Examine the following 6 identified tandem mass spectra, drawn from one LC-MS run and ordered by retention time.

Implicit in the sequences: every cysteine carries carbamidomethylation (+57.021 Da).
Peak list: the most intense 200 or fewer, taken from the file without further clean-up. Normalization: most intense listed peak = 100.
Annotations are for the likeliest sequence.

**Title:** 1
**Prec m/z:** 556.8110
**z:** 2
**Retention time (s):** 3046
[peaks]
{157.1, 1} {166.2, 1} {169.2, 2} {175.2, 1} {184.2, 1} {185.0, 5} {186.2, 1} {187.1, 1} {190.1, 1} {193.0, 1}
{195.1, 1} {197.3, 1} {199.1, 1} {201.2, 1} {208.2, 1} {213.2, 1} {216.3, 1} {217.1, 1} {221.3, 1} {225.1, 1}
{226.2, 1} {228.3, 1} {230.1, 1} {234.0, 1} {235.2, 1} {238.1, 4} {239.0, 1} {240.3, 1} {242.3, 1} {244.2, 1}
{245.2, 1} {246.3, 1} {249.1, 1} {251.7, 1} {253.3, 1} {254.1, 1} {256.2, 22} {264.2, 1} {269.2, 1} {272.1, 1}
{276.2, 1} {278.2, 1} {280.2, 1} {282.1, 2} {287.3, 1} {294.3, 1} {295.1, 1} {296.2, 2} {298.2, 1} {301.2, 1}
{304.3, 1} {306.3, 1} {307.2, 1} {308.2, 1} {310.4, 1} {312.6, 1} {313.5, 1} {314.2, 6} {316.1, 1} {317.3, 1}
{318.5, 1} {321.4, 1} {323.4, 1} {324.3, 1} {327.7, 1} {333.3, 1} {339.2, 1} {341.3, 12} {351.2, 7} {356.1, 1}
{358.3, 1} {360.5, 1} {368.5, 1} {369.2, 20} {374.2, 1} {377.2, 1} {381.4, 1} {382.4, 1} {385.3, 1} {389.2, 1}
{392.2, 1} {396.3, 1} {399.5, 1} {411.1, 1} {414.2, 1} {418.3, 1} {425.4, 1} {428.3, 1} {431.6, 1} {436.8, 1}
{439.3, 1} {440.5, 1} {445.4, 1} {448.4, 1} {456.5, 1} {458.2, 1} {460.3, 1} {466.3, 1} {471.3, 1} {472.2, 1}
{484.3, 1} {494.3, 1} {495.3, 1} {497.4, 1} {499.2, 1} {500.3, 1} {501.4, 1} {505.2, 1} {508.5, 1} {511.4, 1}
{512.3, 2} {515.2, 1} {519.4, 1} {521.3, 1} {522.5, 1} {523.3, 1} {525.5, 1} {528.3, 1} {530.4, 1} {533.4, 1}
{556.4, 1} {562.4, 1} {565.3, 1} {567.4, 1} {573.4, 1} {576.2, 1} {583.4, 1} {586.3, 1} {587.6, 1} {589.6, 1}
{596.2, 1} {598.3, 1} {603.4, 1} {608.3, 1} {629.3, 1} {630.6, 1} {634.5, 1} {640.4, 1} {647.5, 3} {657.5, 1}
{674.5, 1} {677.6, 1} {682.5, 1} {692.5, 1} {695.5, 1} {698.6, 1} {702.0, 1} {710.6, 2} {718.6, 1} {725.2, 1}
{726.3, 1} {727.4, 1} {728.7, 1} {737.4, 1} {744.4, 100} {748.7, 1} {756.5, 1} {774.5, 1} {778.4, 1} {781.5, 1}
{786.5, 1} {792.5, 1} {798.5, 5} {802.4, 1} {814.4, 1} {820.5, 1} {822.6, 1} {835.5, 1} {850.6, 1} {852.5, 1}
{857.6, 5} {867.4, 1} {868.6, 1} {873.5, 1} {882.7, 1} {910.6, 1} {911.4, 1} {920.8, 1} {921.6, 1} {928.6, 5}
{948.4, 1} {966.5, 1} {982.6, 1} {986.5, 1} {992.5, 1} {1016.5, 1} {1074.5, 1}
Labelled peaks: [(185.0, "b2"), (238.1, "b3-H2O"), (256.2, "b3"), (341.3, "a4"), (351.2, "b4-H2O"), (369.2, "b4"), (647.5, "y6"), (744.4, "y7"), (857.6, "y8"), (928.6, "y9")]
Ranked matches: {"SPALPTQTAAR": "99%"}

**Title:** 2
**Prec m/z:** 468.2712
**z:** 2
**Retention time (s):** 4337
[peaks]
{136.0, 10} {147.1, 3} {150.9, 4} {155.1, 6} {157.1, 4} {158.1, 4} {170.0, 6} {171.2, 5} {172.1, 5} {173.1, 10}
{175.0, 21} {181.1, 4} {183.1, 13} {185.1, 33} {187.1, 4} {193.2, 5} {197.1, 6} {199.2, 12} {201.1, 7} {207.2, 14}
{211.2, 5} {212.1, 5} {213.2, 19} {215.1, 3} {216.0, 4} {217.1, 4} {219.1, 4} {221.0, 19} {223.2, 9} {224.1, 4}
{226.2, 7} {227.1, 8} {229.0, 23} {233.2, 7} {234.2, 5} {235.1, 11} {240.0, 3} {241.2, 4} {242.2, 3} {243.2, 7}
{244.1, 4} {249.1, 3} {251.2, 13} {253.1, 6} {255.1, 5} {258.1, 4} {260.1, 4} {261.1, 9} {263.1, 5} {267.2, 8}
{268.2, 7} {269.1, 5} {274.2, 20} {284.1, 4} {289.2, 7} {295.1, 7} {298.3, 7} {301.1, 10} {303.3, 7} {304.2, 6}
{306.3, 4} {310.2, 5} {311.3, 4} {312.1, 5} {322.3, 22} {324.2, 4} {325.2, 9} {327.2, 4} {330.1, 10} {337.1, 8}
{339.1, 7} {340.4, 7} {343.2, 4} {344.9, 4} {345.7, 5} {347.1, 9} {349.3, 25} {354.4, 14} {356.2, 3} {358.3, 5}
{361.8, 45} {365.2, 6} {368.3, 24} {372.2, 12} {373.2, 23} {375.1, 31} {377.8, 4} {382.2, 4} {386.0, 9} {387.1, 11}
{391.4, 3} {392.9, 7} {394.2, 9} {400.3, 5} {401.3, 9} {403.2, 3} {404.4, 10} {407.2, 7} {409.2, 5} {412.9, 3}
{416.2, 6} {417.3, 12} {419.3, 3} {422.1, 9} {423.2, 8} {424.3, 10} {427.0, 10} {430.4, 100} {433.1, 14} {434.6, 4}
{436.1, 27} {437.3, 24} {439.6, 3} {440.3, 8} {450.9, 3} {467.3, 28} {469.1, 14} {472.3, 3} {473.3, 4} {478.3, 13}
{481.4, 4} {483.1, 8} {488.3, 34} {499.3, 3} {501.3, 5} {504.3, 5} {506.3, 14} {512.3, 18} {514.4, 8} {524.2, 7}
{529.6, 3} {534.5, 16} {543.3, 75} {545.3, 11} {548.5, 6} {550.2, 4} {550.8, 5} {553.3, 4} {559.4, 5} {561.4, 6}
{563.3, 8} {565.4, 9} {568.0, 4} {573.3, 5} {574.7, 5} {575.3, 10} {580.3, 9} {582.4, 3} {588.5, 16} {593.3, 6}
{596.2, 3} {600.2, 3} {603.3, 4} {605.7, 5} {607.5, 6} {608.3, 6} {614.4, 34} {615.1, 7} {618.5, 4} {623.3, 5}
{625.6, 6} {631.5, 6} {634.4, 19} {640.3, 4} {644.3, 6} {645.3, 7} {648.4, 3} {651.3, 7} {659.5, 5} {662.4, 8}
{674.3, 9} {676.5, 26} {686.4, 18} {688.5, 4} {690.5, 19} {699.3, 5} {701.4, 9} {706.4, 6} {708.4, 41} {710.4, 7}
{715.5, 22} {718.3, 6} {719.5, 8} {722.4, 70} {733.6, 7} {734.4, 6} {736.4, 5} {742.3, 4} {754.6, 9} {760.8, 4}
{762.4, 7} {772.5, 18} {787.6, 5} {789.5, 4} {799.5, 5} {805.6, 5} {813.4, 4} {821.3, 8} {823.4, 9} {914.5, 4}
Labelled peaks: [(175.0, "y1"), (221.0, "b2"), (274.2, "y2"), (322.3, "b3"), (373.2, "y3"), (375.1, "b4-H2O"), (430.4, "y4"), (488.3, "b5-H2O"), (506.3, "b5"), (543.3, "y5"), (545.3, "b6-H2O"), (563.3, "b6"), (614.4, "y6"), (662.4, "b7"), (715.5, "y7"), (772.5, "y8")]
Ranked matches: {"YGTALGVVR": "99%"}

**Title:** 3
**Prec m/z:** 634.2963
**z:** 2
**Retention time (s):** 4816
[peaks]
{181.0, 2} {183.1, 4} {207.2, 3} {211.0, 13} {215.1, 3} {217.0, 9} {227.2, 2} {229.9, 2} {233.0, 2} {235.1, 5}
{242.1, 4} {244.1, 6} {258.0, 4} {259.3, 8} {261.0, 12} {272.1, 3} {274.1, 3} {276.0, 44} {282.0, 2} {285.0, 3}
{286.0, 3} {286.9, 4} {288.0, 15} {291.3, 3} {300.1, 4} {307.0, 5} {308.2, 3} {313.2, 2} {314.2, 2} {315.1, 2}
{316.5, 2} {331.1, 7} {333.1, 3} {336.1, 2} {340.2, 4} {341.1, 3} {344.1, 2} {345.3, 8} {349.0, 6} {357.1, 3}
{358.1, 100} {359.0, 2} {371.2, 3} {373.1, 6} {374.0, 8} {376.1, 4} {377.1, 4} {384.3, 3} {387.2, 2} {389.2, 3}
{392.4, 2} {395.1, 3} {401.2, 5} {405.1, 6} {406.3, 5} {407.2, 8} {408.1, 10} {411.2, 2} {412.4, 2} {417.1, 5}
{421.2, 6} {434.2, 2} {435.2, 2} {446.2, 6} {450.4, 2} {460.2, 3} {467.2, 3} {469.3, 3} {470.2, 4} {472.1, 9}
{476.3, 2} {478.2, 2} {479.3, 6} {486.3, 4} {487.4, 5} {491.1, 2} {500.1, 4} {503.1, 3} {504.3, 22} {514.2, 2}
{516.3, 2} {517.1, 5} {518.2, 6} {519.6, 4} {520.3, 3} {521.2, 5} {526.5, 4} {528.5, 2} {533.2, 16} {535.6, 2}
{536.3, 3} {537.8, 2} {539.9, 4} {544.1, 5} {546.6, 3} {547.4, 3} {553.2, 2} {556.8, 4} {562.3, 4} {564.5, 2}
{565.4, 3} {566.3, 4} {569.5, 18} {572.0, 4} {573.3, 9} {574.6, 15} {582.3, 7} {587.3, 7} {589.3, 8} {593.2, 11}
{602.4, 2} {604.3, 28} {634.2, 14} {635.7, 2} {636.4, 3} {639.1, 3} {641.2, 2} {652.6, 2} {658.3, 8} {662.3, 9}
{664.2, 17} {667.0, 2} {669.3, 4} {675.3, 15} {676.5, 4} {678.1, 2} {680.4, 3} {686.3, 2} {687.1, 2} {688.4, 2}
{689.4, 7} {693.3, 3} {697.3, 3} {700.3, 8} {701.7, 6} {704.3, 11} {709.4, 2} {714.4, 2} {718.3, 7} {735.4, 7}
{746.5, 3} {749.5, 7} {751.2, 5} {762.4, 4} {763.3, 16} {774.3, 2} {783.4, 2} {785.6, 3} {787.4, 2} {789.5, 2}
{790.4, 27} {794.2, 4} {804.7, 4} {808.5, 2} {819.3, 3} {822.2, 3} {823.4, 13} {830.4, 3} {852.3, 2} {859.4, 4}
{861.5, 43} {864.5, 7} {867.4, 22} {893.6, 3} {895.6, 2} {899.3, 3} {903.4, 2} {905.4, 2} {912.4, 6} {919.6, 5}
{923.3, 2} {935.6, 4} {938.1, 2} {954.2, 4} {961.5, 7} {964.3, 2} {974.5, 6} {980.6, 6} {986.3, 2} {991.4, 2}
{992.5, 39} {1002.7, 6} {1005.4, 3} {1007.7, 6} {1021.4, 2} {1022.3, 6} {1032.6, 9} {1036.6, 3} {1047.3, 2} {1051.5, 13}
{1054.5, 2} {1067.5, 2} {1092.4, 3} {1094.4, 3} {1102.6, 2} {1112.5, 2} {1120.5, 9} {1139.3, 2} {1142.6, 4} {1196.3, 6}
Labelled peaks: [(274.1, "y2"), (276.0, "b2"), (331.1, "y3"), (389.2, "b3-H2O"), (407.2, "b3"), (446.2, "y4"), (460.2, "b4-H2O"), (533.2, "y5"), (587.3, "y6-NH3"), (593.2, "b5"), (604.3, "y6"), (658.3, "y7-NH3"), (664.2, "b6"), (675.3, "y7"), (676.5, "y7 iso1"), (790.4, "y8"), (861.5, "y9"), (992.5, "y10"), (1120.5, "y11")]
Ranked matches: {"FQMADAASDGVR": "99%"}

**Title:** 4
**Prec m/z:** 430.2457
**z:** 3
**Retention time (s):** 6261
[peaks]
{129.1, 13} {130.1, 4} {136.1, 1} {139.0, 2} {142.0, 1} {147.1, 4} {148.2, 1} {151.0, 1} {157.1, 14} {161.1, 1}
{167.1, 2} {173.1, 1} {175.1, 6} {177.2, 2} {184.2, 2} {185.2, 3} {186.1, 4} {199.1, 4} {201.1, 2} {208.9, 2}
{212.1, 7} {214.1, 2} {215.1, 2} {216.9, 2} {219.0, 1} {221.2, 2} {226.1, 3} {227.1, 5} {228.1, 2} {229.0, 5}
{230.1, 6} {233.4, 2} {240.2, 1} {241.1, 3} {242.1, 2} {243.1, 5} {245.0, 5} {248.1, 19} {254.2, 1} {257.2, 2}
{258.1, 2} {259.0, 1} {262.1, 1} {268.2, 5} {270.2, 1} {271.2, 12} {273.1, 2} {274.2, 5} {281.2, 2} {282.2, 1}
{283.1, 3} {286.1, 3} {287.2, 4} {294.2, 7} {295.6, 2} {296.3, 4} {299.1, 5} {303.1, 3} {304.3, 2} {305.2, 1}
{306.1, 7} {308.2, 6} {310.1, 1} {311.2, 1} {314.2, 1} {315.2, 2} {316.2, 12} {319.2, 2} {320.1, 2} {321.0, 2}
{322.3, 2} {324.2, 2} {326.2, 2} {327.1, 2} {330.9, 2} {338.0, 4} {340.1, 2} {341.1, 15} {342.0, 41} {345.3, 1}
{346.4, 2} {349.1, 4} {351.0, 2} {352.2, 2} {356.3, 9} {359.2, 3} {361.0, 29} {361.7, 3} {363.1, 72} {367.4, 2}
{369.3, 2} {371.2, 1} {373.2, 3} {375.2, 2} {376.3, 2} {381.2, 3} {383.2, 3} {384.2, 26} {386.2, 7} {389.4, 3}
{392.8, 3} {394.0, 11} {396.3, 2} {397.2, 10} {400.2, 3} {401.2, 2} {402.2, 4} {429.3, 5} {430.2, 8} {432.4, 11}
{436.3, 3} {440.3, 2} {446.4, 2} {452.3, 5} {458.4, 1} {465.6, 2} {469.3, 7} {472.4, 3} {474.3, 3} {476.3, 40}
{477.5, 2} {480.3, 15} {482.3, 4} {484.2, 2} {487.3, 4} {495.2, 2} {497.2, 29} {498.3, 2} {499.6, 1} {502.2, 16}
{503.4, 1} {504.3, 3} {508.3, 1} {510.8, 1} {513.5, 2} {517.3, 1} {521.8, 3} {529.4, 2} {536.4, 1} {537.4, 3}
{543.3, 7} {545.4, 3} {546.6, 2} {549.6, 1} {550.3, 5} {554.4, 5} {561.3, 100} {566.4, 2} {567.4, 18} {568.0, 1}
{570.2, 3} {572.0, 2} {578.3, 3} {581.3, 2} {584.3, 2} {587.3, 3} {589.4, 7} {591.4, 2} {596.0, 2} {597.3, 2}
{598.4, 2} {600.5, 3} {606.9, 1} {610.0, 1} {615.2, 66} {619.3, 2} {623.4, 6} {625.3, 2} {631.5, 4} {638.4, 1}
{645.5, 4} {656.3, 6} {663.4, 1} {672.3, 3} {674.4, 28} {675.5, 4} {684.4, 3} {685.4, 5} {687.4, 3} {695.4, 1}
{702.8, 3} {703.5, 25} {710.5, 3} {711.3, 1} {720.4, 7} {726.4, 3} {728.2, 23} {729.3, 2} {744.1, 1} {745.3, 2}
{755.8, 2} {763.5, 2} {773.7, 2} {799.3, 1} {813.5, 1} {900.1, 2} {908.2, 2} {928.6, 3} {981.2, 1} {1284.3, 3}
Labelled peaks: [(129.1, "y1-H2O"), (147.1, "y1"), (241.1, "b2-NH3"), (248.1, "y2"), (361.0, "y3"), (373.2, "b3"), (394.0, "y7^2"), (432.4, "y4"), (502.2, "b4"), (503.4, "b4 iso1"), (561.3, "y5"), (615.2, "b5"), (674.4, "y6"), (675.5, "y6 iso1"), (728.2, "b6"), (729.3, "b6 iso1")]
Ranked matches: {"TRDELLEAITK": "99%"}

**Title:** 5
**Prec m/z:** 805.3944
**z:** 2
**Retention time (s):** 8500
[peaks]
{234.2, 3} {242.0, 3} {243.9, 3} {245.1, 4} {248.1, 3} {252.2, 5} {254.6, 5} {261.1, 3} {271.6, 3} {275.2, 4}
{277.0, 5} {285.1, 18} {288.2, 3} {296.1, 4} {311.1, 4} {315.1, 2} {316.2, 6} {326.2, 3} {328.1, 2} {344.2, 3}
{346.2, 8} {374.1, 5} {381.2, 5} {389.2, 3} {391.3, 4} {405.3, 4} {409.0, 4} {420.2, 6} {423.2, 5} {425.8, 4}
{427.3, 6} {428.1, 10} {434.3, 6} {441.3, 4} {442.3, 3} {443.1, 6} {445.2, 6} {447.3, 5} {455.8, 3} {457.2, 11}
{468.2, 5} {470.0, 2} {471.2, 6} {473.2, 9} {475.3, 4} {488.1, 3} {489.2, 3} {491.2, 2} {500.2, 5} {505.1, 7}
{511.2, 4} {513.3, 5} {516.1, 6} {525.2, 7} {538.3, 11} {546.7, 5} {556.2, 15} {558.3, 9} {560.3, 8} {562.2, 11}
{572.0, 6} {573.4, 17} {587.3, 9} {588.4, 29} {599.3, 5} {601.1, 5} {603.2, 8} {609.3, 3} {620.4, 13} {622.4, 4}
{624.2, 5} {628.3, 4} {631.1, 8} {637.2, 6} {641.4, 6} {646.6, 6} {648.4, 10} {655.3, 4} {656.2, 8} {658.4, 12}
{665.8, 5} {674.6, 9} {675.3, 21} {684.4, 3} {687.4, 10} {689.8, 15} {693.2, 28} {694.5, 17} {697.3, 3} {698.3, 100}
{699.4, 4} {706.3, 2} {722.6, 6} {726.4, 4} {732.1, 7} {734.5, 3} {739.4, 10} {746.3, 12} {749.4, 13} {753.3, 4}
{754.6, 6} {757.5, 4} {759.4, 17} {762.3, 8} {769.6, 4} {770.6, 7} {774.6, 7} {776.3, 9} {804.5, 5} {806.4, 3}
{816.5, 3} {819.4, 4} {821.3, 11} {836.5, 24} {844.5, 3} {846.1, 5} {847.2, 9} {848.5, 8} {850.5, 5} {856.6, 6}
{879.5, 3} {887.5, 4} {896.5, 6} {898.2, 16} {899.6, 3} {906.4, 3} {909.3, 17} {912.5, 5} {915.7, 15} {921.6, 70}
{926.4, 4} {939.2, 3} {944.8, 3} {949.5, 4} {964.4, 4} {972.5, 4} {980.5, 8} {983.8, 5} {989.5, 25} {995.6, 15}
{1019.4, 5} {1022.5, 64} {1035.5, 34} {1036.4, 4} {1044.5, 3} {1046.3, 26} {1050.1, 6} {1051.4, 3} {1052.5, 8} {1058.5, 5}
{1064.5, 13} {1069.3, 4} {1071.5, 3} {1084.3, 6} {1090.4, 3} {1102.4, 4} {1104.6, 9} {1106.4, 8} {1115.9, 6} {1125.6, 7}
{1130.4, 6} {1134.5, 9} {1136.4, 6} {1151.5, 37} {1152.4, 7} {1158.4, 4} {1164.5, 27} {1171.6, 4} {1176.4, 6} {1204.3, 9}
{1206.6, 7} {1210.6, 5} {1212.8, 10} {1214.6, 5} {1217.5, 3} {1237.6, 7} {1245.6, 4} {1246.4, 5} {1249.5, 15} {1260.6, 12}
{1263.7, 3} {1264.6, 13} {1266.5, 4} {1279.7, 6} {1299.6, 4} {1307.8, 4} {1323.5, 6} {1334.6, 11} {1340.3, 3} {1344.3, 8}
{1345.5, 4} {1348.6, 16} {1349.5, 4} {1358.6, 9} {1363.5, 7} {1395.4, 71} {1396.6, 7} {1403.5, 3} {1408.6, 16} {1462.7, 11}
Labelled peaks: [(248.1, "y2"), (434.3, "y4"), (441.3, "b4-H2O"), (560.3, "a5"), (588.4, "b5"), (620.4, "y5"), (698.3, "y12^2"), (749.4, "y6"), (836.5, "y7"), (972.5, "b9-H2O"), (1022.5, "y9"), (1134.5, "y10-NH3"), (1151.5, "y10"), (1152.4, "y10 iso1"), (1263.7, "b11"), (1395.4, "y12"), (1396.6, "y12 iso1")]
Ranked matches: {"TLPFEGESEWSVTK": "99%"}

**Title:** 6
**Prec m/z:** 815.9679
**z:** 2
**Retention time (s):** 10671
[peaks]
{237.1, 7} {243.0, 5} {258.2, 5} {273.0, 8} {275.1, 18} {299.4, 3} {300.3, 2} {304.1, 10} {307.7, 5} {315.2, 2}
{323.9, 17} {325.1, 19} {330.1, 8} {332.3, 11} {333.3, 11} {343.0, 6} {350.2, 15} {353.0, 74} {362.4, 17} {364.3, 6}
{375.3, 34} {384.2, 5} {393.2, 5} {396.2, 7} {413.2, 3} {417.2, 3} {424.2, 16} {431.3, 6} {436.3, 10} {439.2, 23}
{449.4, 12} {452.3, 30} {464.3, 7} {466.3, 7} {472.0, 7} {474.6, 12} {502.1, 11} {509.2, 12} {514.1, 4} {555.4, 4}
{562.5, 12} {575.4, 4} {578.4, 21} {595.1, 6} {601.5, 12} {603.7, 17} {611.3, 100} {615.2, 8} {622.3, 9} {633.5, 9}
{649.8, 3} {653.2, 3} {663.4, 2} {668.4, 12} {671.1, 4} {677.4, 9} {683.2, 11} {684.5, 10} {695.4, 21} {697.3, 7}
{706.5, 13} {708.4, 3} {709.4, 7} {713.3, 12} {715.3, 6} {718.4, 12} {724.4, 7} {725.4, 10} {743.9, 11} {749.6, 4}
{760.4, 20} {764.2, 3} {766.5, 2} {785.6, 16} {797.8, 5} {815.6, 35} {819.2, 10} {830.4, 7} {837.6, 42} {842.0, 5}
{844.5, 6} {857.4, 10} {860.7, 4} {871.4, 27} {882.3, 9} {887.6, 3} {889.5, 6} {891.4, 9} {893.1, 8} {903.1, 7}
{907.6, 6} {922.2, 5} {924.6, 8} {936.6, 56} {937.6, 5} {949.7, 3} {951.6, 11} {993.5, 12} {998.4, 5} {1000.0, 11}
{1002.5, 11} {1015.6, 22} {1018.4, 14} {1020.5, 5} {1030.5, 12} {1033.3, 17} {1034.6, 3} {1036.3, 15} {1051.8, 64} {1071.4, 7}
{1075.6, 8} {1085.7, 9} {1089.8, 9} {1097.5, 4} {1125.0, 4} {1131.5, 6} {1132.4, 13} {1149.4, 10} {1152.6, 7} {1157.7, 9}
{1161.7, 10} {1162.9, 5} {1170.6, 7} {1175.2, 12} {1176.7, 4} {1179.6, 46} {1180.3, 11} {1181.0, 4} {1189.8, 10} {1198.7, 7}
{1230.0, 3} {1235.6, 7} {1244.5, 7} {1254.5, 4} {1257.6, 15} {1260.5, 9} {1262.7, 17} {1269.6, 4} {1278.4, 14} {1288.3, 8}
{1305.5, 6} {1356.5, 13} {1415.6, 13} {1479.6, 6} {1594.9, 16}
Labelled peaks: [(258.2, "y2-H2O"), (325.1, "a3"), (353.0, "b3"), (375.3, "y3"), (424.2, "a4"), (452.3, "b4"), (611.3, "y5"), (677.4, "b6-H2O"), (695.4, "b6"), (706.5, "y6-H2O"), (724.4, "y6"), (766.5, "a7"), (837.6, "y7"), (889.5, "b8-H2O"), (907.6, "b8"), (936.6, "y8"), (937.6, "y8 iso1"), (1002.5, "b9-H2O"), (1020.5, "b9"), (1034.6, "y9-NH3"), (1051.8, "y9"), (1157.7, "b10"), (1161.7, "y10-H2O"), (1179.6, "y10")]
Ranked matches: {"[Gln->pyro-Glu]-QQLVQDVLLHVVEK": "99%"}

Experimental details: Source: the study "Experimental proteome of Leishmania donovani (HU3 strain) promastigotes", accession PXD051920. Origin (species): Leishmania donovani. Sample conditions: strain: HU3; material: promastigote cells; time: mid-logarithmic growth phase; medium: RPMI with 10% fetal bovine serum and hemin. Digestion protease: trypsin. Analysis was carried out on LTQ Orbitrap Velos. Fragment masses are of low resolution, good to about 0.5 m/z.